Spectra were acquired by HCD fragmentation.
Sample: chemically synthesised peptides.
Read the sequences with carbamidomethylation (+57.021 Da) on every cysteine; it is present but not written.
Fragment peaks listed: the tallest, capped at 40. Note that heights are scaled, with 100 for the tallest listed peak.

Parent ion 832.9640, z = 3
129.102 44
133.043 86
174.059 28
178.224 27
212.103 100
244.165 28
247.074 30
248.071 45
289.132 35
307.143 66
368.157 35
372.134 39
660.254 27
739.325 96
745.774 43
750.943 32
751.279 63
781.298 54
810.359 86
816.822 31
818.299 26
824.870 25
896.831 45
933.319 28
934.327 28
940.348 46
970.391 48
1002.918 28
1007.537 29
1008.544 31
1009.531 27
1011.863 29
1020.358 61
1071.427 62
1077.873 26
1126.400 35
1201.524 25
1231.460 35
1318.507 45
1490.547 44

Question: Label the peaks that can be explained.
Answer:
307.14  y2 +CK
739.33  y6
810.36  y7 +A
970.39  y8 +C
1071.43  y9 +T
1231.46  y10 +C
1318.51  y11 +S
1490.55  y13 +GD
745.77  y13²⁺
781.30  y14²⁺ +A
816.82  y15²⁺ +A
896.83  y16²⁺ +C
940.35  y17²⁺ +S
1020.36  y18²⁺ +C
750.94  y20³⁺ +PN
247.07  b2 +MD
129.10  y1-H2O
289.13  y2-H2O
212.10  internal PN
248.07  internal CS
372.13  internal PNC
133.04  imm(C(cam))
751.28  y20³⁺ M+1

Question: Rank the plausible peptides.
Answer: MDPNCSCAAGDSCTCAGSCKCK - confident, 99%